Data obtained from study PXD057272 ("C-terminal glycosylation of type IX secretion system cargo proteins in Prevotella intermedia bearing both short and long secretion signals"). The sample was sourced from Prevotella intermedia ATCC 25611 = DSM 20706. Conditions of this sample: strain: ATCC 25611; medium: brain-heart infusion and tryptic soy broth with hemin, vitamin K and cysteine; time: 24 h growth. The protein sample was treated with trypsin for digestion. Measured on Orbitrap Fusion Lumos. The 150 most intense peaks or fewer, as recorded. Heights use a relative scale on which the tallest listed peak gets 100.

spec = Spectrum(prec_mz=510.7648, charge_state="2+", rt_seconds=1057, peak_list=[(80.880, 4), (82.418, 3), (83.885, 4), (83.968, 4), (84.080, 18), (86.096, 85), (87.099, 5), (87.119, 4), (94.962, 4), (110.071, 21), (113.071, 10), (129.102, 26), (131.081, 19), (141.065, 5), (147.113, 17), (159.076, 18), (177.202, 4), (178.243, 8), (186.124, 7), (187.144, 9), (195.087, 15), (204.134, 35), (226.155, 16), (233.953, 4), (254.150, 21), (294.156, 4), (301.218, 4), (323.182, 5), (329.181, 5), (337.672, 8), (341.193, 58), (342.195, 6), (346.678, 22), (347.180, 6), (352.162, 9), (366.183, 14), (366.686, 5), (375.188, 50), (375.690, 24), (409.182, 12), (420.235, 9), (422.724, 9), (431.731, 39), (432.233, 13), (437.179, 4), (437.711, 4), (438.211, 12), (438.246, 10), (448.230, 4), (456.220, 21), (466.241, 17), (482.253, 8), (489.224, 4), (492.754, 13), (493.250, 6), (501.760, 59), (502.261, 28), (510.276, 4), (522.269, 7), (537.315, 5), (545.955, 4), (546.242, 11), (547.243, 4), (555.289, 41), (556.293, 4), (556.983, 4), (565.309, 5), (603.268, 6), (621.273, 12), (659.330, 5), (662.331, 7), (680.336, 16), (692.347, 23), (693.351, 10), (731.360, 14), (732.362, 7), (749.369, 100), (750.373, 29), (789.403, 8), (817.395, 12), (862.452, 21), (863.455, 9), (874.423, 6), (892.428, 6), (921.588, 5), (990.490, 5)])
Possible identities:
- GTIGHVDHGK | 99%
Elemental formula: C43H69N15O14; Bonds covered: 9 of 9; Measured neutral mass: 1019.515 Da; Termini: one end was not made by the enzyme
Peak assignments:
84.080  imm(K-NH3)
86.096  imm(L/I)
87.099  imm(L/I) M+1
110.071  imm(H)
129.102  y1-H2O
131.081  a2
141.065  b2-H2O
147.113  y1
159.076  b2
186.124  y2-H2O
195.087  internal GH
204.134  y2
254.150  b3-H2O
294.156  internal GHV
323.182  y3-H2O
329.181  b4
337.672  y6-H2O++
341.193  y3
342.195  y3 M+1
346.678  y6++
347.180  y6++ M+1
352.162  internal HVD
366.183  y7-H2O++
366.686  y7-H2O++ M+1
375.188  y7++
375.690  y7++ M+1
409.182  internal GHVD
422.724  y8-H2O++
431.731  y8++
432.233  y8++ M+1
437.711  b9++
438.211  y4-H2O
438.246  a5
448.230  b5-H2O
456.220  y4
466.241  b5
482.253  y9++
489.224  internal HVDH
501.760  prec-H2O++
502.261  prec-H2O++ M+1
537.315  a6
555.289  y5
556.293  y5 M+1
565.309  b6
662.331  b7-H2O
680.336  b7
692.347  y6
693.351  y6 M+1
731.360  y7-H2O
732.362  y7-H2O M+1
749.369  y7
750.373  y7 M+1
789.403  a8
817.395  b8
862.452  y8
863.455  y8 M+1
874.423  b9